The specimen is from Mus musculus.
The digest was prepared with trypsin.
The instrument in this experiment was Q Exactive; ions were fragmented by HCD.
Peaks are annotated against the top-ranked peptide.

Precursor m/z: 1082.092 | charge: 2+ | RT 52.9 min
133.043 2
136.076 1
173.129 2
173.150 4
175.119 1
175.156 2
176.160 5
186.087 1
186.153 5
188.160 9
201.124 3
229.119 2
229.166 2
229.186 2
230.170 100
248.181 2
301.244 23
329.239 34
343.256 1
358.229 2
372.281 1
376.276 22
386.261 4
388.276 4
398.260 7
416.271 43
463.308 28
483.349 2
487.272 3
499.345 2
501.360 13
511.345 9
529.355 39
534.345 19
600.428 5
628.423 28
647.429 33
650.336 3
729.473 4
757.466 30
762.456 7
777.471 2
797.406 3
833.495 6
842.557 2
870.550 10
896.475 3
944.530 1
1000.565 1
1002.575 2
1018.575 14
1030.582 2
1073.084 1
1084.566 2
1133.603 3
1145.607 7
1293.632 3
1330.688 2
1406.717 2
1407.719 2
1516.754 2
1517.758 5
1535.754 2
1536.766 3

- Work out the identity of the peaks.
  376.276 is y1+ +K[TMT6plex], 463.308 is y2+ +S, 534.345 is y3+ +A, 647.429 is y4+ +L, 762.456 is y5+ +D, 833.495 is y6+ +A, 1018.575 is y8+ +GQ, 1133.603 is y9+ +D, 1293.632 is y10+ +C[Carbamidomethyl], 1406.717 is y11+ +L, 1535.754 is y12+ +E, 329.239 is b1+ +[TMT6plex]-V, 416.271 is b2+ +S, 529.355 is b3+ +L, 628.423 is b4+ +V, 757.466 is b5+ +E, 870.550 is b6+ +L, 1030.582 is b7+ +C[Carbamidomethyl], 1145.607 is b8+ +D, 1330.688 is b10+ +GQ, 1516.754 is b12+ +AD, 944.530 is y7-NH3+, 1000.565 is y8-H2O+, 1517.758 is y12-H2O+, 398.260 is b2-H2O+, 511.345 is b3-H2O+, 301.244 is a1+, 388.276 is a2+, 501.360 is a3+, 600.428 is a4+, 729.473 is a5+, 842.557 is a6+, 1073.084 is p-H2O++, 173.129 is SL-CO internal, 186.087 is GQ internal, 201.124 is SL internal, 229.119 is VE internal, 133.043 is imm(C(cam)), 230.170 is whole tag, 1407.719 is y11+ M+1, 1536.766 is y12+ M+1

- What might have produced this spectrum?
  [TMT6plex]-VSLVELC[Carbamidomethyl]DGQADLASK[TMT6plex] (prob. 99%)

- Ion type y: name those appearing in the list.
  y1, y2, y3, y4, y5, y6, y8, y9, y10, y11 and y12.

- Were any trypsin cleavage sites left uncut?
  There are none.

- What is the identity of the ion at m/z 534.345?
  Assignment for m/z 534.345: y3+, i.e. the last 3 residues (ASK), charge 1+.